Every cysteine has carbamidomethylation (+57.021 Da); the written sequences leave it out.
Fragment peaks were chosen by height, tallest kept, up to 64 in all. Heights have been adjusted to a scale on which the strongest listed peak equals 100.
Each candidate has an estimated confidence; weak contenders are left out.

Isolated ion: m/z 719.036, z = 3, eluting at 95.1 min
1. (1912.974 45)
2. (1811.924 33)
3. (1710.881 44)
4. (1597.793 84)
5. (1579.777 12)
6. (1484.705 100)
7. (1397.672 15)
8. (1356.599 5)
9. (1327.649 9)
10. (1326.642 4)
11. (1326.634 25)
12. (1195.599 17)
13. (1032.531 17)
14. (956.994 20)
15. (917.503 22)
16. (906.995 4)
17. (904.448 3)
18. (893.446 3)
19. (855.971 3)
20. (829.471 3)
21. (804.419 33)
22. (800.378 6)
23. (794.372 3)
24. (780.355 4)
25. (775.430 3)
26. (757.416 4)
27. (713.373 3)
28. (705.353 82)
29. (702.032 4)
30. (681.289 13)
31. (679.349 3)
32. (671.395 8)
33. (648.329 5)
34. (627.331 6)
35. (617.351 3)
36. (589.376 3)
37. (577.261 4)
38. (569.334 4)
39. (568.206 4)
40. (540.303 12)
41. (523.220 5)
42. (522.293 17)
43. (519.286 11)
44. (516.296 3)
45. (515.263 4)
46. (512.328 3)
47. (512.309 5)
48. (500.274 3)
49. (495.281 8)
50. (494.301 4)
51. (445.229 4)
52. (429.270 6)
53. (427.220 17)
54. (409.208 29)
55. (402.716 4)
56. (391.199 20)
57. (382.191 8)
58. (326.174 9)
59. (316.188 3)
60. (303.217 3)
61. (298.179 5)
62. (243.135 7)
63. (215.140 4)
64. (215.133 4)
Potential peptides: {"ELTTLISAMYDLVGETDRK": "confident"}
Modifications: none
Elemental formula: C93H155N23O33S
Calculated monoisotopic mass: 2154.0878 Da
Bond coverage: 15 of 18
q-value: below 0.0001
Peaks accounted for:
1. (1912.974 45) <y17>
2. (1811.924 33) <y16>
3. (1710.881 44) <y15>
4. (1597.793 84) <y14>
5. (1579.777 12) <y14-18>
6. (1484.705 100) <y13>
7. (1397.672 15) <y12>
8. (1356.599 5) <unknown>
9. (1327.649 9) <unknown>
10. (1326.642 4) <unknown>
11. (1326.634 25) <y11>
12. (1195.599 17) <y10>
13. (1032.531 17) <y9>
14. (956.994 20) <y17^2+>
15. (917.503 22) <y8>
16. (906.995 4) <unknown>
17. (904.448 3) <unknown>
18. (893.446 3) <unknown>
19. (855.971 3) <unknown>
20. (829.471 3) <b8>
21. (804.419 33) <y7>
22. (800.378 6) <unknown>
23. (794.372 3) <unknown>
24. (780.355 4) <unknown>
25. (775.430 3) <unknown>
26. (757.416 4) <unknown>
27. (713.373 3) <precursor-17^3+>
28. (705.353 82) <y6>
29. (702.032 4) <unknown>
30. (681.289 13) <unknown>
31. (679.349 3) <unknown>
32. (671.395 8) <b6>
33. (648.329 5) <y5>
34. (627.331 6) <unknown>
35. (617.351 3) <unknown>
36. (589.376 3) <unknown>
37. (577.261 4) <unknown>
38. (569.334 4) <unknown>
39. (568.206 4) <unknown>
40. (540.303 12) <b5-18>
41. (523.220 5) <internal MYDL>
42. (522.293 17) <unknown>
43. (519.286 11) <y4>
44. (516.296 3) <unknown>
45. (515.263 4) <unknown>
46. (512.328 3) <unknown>
47. (512.309 5) <unknown>
48. (500.274 3) <unknown>
49. (495.281 8) <unknown>
50. (494.301 4) <unknown>
51. (445.229 4) <b4>
52. (429.270 6) <internal LTTL>
53. (427.220 17) <b4-18>
54. (409.208 29) <unknown>
55. (402.716 4) <y7^2+>
56. (391.199 20) <unknown>
57. (382.191 8) <unknown>
58. (326.174 9) <b3-18>
59. (316.188 3) <a3>
60. (303.217 3) <y2>
61. (298.179 5) <unknown>
62. (243.135 7) <b2>
63. (215.140 4) <a2>
64. (215.133 4) <unknown>

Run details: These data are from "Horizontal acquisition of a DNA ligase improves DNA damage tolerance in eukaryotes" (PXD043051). Source species: Adineta vaga. Sample conditions: material: whole animal soluble protein extract. enzyme=trypsin. Mass spectrometer: timsTOF Pro.